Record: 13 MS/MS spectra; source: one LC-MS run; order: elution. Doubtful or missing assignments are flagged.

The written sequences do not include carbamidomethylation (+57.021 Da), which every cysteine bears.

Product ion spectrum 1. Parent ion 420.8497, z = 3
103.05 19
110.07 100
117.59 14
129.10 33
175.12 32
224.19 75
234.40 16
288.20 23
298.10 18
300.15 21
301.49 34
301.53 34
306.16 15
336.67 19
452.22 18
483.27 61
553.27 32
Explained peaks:
110.07	imm(H)
175.12	y1+
298.10	b2+
336.67	y5-H2O++
452.22	y3+
553.27	y4+
Candidate: CHAAMHTYNR
Certainty: 90%
Could also be: -
Molecular formula: C51H77N19O15S2; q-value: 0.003; From protein: Zf-TFIIB domain-containing protein (OGH68_06410, A0ABY6I2K1); Measured neutral mass: 1259.527 Da; Residues the ladder does not order: C1-H2, A3-H6, Y8-N9

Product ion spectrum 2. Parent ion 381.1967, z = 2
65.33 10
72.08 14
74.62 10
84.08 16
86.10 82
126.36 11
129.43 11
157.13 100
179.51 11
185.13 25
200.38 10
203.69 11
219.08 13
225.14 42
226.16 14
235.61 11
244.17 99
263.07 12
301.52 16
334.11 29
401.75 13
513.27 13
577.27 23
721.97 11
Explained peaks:
84.08	imm(K-NH3)
86.10	imm(L/I)
157.13	a2+
185.13	b2+
219.08	internal-AM[Oxidation]
226.16	y2-H2O+
244.17	y2+
263.07	internal-M[Oxidation]D
334.11	internal-AM[Oxidation]D
513.27	y5-CH4SO+
577.27	y5+
Candidate: ALAM[Oxidation]DPK
Certainty: 75%
Could also be: anything else (25%)
Measured neutral mass: 760.379 Da

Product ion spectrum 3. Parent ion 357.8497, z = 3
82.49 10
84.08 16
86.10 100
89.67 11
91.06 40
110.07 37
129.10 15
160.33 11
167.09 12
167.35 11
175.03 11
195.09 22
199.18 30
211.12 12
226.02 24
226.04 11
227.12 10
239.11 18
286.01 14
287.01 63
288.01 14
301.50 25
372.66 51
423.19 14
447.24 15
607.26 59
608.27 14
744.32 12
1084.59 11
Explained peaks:
86.10	imm(L/I)
110.07	imm(H)
199.18	a2+
211.12	internal-TH-CO
239.11	internal-TH
372.66	y6++
423.19	y7++
447.24	y4+
607.26	y5+
744.32	y6+
Candidate: LLTHCNTGR
Certainty: 99%
Could also be: -
Molecular formula: C43H74N16O14S; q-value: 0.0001; Measured neutral mass: 1070.527 Da; Residues the ladder does not order: N6-R9

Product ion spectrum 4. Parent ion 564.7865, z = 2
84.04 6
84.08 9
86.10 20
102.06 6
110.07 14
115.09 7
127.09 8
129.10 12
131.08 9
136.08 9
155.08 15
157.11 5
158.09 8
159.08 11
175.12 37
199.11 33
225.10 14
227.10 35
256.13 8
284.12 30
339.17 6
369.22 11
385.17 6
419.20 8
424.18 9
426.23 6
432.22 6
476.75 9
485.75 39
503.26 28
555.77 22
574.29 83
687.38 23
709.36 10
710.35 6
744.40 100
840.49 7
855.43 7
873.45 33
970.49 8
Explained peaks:
84.04	imm(E-H2O)
86.10	imm(L/I)
102.06	imm(E)
127.09	internal-GP-CO
131.08	a2+
155.08	internal-GP
157.11	y1-H2O+
158.09	y1-NH3+
159.08	b2+
175.12	y1+
199.11	internal-PE-CO
227.10	internal-PE
256.13	b3+
284.12	internal-GPE
385.17	b4+
424.18	b5-H2O+
432.22	y3+
476.75	y9-H2O++
485.75	y9++
503.26	y4+
574.29	y5+
687.38	y6+
744.40	y7+
855.43	y8-H2O+
873.45	y8+
970.49	y9+
Candidate: TGPEGIAAQER
Certainty: 99%
Could also be: -
Molecular formula: C46H77N15O18; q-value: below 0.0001; From protein: TatD family hydrolase (OGH68_14575, A0ABY6I6F9); Measured neutral mass: 1127.558 Da; Residues the ladder does not order: T1-G2, Q9-E10

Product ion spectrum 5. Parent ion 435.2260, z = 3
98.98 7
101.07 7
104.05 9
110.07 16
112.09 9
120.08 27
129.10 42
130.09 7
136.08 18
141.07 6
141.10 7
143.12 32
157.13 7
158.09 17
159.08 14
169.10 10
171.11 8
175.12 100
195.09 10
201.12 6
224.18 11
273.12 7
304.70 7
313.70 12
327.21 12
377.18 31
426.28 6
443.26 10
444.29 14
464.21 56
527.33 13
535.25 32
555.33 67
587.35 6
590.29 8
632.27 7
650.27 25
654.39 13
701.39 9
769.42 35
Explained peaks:
112.09	imm(R-NH3)
141.07	internal-AS-H2O
143.12	a2+
158.09	y1-NH3+
159.08	internal-AS
171.11	b2+
175.12	y1+
273.12	y2-NH3+
327.21	b3+
377.18	y3+
426.28	b4+
464.21	y4+
527.33	a5+
535.25	y5+
555.33	b5+
632.27	y6-H2O+
650.27	y6+
654.39	b6+
769.42	b7+
Candidate: GLRVEVDASSDR
Certainty: 99%
Could also be: -
Molecular formula: C52H90N18O21; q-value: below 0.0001; Measured neutral mass: 1302.656 Da; Residues the ladder does not order: G1-L2, S10-D11

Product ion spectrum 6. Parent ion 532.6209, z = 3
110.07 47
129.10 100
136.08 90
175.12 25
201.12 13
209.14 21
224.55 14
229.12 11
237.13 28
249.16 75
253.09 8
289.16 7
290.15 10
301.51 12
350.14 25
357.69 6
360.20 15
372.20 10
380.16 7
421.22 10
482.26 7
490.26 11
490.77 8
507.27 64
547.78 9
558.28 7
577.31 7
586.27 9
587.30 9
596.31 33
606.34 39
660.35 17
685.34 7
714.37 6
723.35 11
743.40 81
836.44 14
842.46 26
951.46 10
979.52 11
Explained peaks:
110.07	imm(H)
136.08	imm(Y)
175.12	y1+
209.14	internal-HV-CO
237.13	internal-HV
249.16	a2+
253.09	internal-DH
289.16	y3+
350.14	internal-PDH
360.20	y4+
372.20	y7++
490.26	y9++
507.27	y5+
547.78	y10++
586.27	internal-PDHVH
587.30	y11-H2O++
596.31	y11++
606.34	y6+
660.35	y12++
685.34	internal-PDHVHV
743.40	y7+
836.44	b7-NH3+
842.46	y8+
979.52	y9+
Candidate: YIKPDHVHVFAGGR
Certainty: 99%
Could also be: -
Molecular formula: C74H110N22O18; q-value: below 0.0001; Measured neutral mass: 1594.841 Da; Residues the ladder does not order: Y1-I2

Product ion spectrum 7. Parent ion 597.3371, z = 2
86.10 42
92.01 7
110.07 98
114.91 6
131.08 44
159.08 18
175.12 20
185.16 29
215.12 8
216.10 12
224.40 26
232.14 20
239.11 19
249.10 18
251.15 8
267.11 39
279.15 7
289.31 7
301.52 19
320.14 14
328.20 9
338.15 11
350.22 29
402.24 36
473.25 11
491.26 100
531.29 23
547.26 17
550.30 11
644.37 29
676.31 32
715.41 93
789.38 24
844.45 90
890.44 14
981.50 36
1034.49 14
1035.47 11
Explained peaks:
86.10	imm(L/I)
110.07	imm(H)
175.12	y1+
185.16	a2+
215.12	y2-NH3+
232.14	y2+
239.11	internal-HE-CO
249.10	internal-HE-H2O
251.15	internal-IH
267.11	internal-HE
320.14	internal-HEA-H2O
328.20	y3-NH3+
338.15	internal-HEA
350.22	b3+
402.24	y4+
491.26	y9++
531.29	y5+
550.30	b5+
644.37	y6+
715.41	y7+
844.45	y8+
981.50	y9+
Candidate: VIHEALEGIGR
Certainty: 99%
Could also be: -
Molecular formula: C52H88N16O16; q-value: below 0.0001; Measured neutral mass: 1192.660 Da; Residues the ladder does not order: V1-I2, G8-I9
Probable second peptide in the scan: SAGSTIEWEGR (2+, m/z 596.78): b2+ 159.08, b3+ 216.10, y4+ 547.26, y6+ 789.38, y7+ 890.44, y9+ 1034.49

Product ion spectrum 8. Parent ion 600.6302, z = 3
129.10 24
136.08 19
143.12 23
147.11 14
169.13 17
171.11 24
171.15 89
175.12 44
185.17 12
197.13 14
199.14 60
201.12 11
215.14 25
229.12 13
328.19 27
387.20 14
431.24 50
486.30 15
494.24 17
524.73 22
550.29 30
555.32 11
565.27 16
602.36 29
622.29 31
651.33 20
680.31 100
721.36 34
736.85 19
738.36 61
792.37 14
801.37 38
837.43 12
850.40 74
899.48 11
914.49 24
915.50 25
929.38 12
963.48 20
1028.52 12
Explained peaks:
169.13	internal-PV-CO
171.15	a2+
175.12	y1+
197.13	internal-PV
199.14	b2+
201.12	internal-VE-CO
229.12	internal-VE
328.19	b3+
387.20	y7++
431.24	y4+
524.73	y9++
680.31	y12++
736.85	y13++
792.37	y14-H2O++
801.37	y14++
Candidate: VVELPVDCDRADAANR
Certainty: 90%
Could also be: -
Molecular formula: C73H122N24O27S; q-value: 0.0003; Measured neutral mass: 1798.869 Da; Residues the ladder does not order: P5-D7, C8-D9, R10-D12, A13-N15

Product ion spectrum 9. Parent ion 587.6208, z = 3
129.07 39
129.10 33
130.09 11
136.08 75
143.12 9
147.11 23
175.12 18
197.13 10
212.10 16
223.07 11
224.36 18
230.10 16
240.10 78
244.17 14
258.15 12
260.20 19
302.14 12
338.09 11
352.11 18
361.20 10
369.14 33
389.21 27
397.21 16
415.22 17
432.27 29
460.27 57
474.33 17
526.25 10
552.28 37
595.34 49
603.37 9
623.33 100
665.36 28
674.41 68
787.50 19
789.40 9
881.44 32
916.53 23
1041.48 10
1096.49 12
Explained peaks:
129.10	y1-H2O+
130.09	y1-NH3+
136.08	imm(Y)
147.11	y1+
258.15	y2-NH3+
361.20	b3+
389.21	y4+
432.27	a4+
460.27	b4+
552.28	y5+
595.34	a5+
623.33	b5+
665.36	y6+
881.44	y8+
1096.49	b9+
Candidate: RGFVYPCSEIYGGQK
Certainty: 99%
Could also be: -
Molecular formula: C79H117N21O23S; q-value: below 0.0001; Measured neutral mass: 1759.841 Da; Residues the ladder does not order: R1-F3, P6-C7, S8-E9, G12-Q14
Probable second peptide in the scan: EQEIAETIIK (2+, m/z 587.32): y2+ 260.20, y4+ 474.33, y5+ 603.37, y6+ 674.41, y7+ 787.50, y8+ 916.53

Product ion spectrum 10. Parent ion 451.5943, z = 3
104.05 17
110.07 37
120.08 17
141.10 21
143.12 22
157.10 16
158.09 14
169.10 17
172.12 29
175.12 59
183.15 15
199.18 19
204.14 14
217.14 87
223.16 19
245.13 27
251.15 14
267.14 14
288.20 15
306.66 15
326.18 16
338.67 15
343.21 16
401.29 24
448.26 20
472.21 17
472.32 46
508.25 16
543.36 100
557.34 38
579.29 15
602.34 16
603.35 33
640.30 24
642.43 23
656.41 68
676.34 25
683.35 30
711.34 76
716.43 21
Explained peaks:
158.09	y1-NH3+
175.12	y1+
288.20	y2+
401.29	y3+
472.21	b4+
472.32	y4+
543.36	y5+
640.30	b6+
642.43	y6+
683.35	a7+
711.34	b7+
Candidate: AERDPAAVAALIR
Certainty: 99%
Could also be: -
Molecular formula: C58H101N19O18; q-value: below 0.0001; From protein: Fructose-specific PTS transporter subunit EIIC (OGH68_01945, A0ABY6I069); Measured neutral mass: 1351.761 Da; Residues the ladder does not order: A1-D4, P5-A6

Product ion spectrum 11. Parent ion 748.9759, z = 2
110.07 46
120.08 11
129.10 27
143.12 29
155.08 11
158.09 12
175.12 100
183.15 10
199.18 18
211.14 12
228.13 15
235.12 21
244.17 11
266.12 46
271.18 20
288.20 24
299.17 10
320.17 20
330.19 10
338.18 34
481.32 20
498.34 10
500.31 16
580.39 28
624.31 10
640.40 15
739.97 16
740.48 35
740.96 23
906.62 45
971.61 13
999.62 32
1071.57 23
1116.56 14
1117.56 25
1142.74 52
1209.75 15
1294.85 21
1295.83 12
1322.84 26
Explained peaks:
110.07	imm(H)
158.09	y1-NH3+
175.12	y1+
183.15	internal-PL-CO
211.14	internal-PL
235.12	internal-HP
271.18	y2-NH3+
288.20	y2+
320.17	b3-H2O+
338.18	b3+
481.32	y4-NH3+
498.34	y4+
500.31	b9++
580.39	y10++
640.40	y11-NH3++
739.97	precursor-H2O++
740.48	precursor-NH3++
906.62	y8+
971.61	a9+
999.62	b9+
1142.74	y10-NH3+
1209.75	b11+
1294.85	a12+
1322.84	b12+
Candidate: LSHPRPLVVPILR
Certainty: 90%
Could also be: -
Molecular formula: C70H121N21O15; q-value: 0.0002; From protein: Uracil phosphoribosyltransferase (upp, A0ABY6IB11); Measured neutral mass: 1495.937 Da; Residues the ladder does not order: L1-H3, P4-R5, P6-V9, P10-I11

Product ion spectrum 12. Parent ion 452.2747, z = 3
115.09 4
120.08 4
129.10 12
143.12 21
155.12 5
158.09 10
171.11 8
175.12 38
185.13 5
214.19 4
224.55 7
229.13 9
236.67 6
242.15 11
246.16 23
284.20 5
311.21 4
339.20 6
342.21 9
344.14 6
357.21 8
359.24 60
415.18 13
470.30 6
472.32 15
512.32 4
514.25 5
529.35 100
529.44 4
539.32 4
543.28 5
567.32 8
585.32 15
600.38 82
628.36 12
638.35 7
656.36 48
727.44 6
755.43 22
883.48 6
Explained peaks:
143.12	internal-AV-CO
158.09	y1-NH3+
171.11	internal-AV
175.12	y1+
185.13	internal-LA
214.19	a2+
229.13	y2-NH3+
236.67	y4++
242.15	internal-AVA
246.16	y2+
284.20	internal-GIL
339.20	b3-H2O+
342.21	y3-NH3+
344.14	internal-DLD
357.21	b3+
359.24	y3+
415.18	internal-DLDA
470.30	b4+
472.32	y4+
512.32	y5-NH3+
529.35	y5+
567.32	b5-H2O+
585.32	b5+
600.38	y6+
628.36	a6+
638.35	b6-H2O+
656.36	b6+
727.44	a7+
755.43	b7+
883.48	b9+
Candidate: KLDLDAVAGILAR
Certainty: 99%
Could also be: -
Molecular formula: C60H107N17O18; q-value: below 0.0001; Measured neutral mass: 1353.802 Da; Residues the ladder does not order: K1-D3

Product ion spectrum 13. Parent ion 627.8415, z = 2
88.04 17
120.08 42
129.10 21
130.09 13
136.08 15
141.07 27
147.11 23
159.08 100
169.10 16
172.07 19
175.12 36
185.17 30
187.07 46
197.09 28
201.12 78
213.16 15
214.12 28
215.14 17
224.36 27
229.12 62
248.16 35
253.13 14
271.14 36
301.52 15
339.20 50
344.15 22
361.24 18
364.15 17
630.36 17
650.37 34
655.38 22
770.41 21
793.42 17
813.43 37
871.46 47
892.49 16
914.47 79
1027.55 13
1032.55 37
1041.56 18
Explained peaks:
88.04	imm(D)
120.08	imm(F)
129.10	y1-H2O+
130.09	y1-NH3+
147.11	y1+
197.09	b2-NH3+
214.12	b2+
248.16	y2+
253.13	b3-H2O+
271.14	b3+
361.24	y3+
364.15	internal-TDF
655.38	y5+
770.41	y6+
871.46	y7+
1041.56	y9+
Candidate: VNGLTDFFLTK
Certainty: 99%
Could also be: -
Molecular formula: C59H91N13O17; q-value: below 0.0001; From protein: Adenylosuccinate synthetase (purA, A0ABY6IC84); Measured neutral mass: 1253.668 Da; Residues the ladder does not order: V1-N2

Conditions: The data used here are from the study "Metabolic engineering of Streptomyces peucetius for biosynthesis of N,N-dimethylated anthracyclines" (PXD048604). The origin of the sample is Streptomyces peucetius subsp. caesius. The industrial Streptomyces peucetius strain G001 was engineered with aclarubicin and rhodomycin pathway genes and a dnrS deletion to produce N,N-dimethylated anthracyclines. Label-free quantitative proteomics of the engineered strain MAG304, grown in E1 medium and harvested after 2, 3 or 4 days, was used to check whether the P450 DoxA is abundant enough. Protease for the digest: trypsin. Mass spectrometer Q Exactive HF, fragmentation HCD.